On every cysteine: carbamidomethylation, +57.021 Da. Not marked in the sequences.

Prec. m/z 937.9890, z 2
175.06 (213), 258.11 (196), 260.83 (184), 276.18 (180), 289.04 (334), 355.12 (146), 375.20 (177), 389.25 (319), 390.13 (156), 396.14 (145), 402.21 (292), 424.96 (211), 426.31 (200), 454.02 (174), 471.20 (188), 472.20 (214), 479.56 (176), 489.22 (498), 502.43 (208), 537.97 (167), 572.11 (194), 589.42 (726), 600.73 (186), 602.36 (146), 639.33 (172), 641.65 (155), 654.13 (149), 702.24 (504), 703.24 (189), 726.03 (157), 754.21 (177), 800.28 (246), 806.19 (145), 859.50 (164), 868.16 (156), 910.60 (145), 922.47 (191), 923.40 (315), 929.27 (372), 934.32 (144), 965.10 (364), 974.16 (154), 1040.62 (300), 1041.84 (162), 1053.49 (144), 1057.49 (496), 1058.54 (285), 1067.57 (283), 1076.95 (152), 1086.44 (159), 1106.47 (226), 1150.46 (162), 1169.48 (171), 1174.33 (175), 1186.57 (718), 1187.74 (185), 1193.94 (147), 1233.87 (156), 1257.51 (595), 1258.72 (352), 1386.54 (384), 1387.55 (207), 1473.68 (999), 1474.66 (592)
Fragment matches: 175.06 is b2, 258.11 is y2-H2O, 276.18 is y2, 289.04 is b3, 389.25 is y3, 402.21 is b4, 471.20 is b5-H2O, 472.20 is b5-NH3, 489.22 is b5, 502.43 is y4, 589.42 is y5, 702.24 is y6, 703.24 is y6 M+1, 800.28 is b8-H2O, 1057.49 is y9, 1058.54 is y9 M+1, 1169.48 is y10-NH3, 1186.57 is y10, 1187.74 is y10 M+1, 1257.51 is y11, 1386.54 is y12, 1387.55 is y12 M+1, 1473.68 is y13, 1474.66 is y13 M+1
Best match: SSNLSEAEQNILSLLEK
Assignment confidence: 0.99
Other contenders: n/a
Molecular formula: C79H135N21O31
Error: +0.1 ppm
Explained intensity: 54%
Source protein: DNA protecting protein DprA (dprA, D6GRC5)
Protein positions: 298-314
Observed mass: 1873.963 Da
Stretches of unproven order: Q9-I11, E16-K17

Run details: This one is from Filifactor alocis. Conditions of this sample: material: cells; medium: fastidious anaerobe agar; time: 3 days; extract: tryptic digest (PreOmics iST). The enzyme used for digestion was trypsin. Instrument: Orbitrap Fusion; fragmentation: HCD. Fragment tolerance: 0.5 m/z.